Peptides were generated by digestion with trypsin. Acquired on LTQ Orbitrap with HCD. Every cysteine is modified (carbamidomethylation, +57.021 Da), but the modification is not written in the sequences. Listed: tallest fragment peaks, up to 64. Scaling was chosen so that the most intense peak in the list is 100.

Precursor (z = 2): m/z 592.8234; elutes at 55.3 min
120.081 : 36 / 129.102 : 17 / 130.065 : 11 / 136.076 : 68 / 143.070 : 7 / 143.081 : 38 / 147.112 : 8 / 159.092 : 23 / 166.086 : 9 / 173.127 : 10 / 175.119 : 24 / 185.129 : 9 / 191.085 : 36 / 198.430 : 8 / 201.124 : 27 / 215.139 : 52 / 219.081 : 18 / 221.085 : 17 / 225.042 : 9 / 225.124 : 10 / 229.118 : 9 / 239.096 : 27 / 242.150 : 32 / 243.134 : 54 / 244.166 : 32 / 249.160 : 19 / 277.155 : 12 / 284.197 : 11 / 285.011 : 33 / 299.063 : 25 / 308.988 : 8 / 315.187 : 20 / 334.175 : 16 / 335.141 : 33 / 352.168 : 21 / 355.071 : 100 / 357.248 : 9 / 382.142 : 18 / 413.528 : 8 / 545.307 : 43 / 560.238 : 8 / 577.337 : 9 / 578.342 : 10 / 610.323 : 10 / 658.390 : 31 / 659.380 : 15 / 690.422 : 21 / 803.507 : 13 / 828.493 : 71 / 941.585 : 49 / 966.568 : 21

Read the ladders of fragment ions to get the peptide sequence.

Neutral precursor mass: 1183.632 Da, from m/z 592.8234 at charge 2+.

Stepping through the y ions from the C-terminus, beginning from water plus a proton (19.018):
y1 147.112: +128.094 = K
y2 244.166: +97.054 = P
y3 357.248: +113.082 = L/I
y5 577.337: +220.089 = maybe G + Y; order not shown
y6 690.422: +113.085 = L/I
y7 803.507: +113.085 = L/I
y8 966.568: +163.061 = Y
Gap from the last y ion to MH+: 218.07 = maybe A + M(+15.99), or M + S; order not shown

In the b series, reading runs from the N-terminus and begins at a proton (1.007):
b2 219.081: +218.074 = maybe A + M(+15.99), or M + S; order not shown
b3 382.142: +163.061 = Y

What the steps support is [218.074]YLL[220.089]LPK; they leave the rest open. Each L may be isoleucine.

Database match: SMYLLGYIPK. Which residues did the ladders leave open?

SM accounts for the 218.074 gap (calc. 218.073).
GY accounts for the 220.089 gap (calc. 220.085).
Peptide mass: 1183.631 Da (calculated).

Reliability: confident, 99%
Explained peaks:
m/z 129.102: y1-H2O
m/z 136.076: Y immonium
m/z 147.112: y1
m/z 191.085: a2
m/z 219.081: b2
m/z 244.166: y2
m/z 284.197: LLG internal
m/z 334.175: LGY internal
m/z 357.248: y3
m/z 382.142: b3
m/z 577.337: y5
m/z 690.422: y6
m/z 803.507: y7
m/z 966.568: y8